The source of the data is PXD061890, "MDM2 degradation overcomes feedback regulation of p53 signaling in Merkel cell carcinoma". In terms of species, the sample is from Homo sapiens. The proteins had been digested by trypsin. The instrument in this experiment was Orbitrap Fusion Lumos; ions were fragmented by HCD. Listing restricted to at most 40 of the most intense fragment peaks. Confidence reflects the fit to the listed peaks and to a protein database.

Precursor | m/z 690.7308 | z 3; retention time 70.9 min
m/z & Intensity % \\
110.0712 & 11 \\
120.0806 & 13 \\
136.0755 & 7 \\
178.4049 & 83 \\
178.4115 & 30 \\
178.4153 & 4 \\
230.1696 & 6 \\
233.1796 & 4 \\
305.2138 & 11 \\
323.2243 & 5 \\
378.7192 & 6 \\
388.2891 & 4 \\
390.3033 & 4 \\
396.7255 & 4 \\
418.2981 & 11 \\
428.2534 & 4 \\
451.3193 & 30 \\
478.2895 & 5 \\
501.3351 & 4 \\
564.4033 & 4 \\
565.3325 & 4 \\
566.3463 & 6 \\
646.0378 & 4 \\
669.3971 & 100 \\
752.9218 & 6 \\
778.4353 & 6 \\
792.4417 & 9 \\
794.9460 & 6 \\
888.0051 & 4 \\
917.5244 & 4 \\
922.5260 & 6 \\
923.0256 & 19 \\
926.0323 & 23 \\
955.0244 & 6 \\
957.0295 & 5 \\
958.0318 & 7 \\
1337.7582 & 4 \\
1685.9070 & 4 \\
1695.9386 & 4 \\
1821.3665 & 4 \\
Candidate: unassigned
Measured neutral mass: 2069.171 Da